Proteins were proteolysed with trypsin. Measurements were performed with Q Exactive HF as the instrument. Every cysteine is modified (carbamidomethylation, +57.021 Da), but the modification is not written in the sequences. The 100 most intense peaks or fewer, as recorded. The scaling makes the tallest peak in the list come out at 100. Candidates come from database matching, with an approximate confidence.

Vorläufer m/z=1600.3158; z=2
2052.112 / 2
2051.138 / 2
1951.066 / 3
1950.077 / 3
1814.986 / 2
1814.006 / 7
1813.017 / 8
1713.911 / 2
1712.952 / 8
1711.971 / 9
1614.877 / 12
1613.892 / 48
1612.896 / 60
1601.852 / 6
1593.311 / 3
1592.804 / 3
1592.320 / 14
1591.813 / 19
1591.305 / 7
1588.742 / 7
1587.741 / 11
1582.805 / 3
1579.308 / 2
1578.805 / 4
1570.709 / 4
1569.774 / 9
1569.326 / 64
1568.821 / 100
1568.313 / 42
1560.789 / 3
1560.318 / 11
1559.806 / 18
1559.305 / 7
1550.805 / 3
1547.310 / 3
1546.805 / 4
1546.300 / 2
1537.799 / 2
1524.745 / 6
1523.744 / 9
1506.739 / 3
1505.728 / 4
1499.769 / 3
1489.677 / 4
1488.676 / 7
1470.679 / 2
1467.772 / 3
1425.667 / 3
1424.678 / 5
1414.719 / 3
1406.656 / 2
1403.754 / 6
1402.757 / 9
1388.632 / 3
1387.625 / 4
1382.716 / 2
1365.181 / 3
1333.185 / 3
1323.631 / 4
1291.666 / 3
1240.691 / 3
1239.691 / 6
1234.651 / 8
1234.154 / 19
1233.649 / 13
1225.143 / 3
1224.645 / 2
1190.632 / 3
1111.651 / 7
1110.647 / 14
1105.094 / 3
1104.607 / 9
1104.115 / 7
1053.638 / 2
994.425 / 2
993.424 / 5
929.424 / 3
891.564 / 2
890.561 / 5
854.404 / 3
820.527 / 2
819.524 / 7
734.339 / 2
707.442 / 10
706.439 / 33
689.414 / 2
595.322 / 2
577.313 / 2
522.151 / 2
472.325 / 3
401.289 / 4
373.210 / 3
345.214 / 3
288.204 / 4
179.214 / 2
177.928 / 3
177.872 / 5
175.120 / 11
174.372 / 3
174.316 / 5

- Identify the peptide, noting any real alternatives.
  TTGIVM[Oxidation]DSGDGVTHTVPIYEGYALPHAILR
Conf.: 0.99

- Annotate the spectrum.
  y1 175.120
y2 288.204
a4 345.214
b4 373.210
y3 401.289
y4 472.325
y6-NH3 689.414
y6 706.439
y6+i 707.442
b7 734.339
y7 819.524
y7+i 820.527
y8 890.561
y8+i 891.564
b10-CH4SO 929.424
b10 993.424
b10+i 994.425
y9 1053.638
y20^2 1104.115
y20^2+i 1104.607
y10 1110.647
y10+i 1111.651
y23-H2O^2 1224.645
y23-H2O^2+i 1225.143
y23^2 1233.649
y23^2+i 1234.154
y23^2+2i 1234.651
y11 1239.691
y11+i 1240.691
b14-CH4SO 1323.631
b14 1387.625
b14+i 1388.632
y12 1402.757
y12+i 1403.754
b15-CH4SO 1424.678
b15 1488.676
b15+i 1489.677
b16-CH4SO 1523.744
b16-CH4SO+i 1524.745
prec-CH4SO^2 1568.313
prec-CH4SO^2+i 1568.821
prec-CH4SO^2+2i 1569.326
b16 1587.741
b16+i 1588.742
prec-H2O^2 1591.305
prec-NH3^2 1591.813
prec-NH3^2+i 1592.320
y14 1612.896
y14+i 1613.892
y15 1711.971
y16 1813.017
y16+i 1814.006
y17 1950.077
y17+i 1951.066
y18 2051.138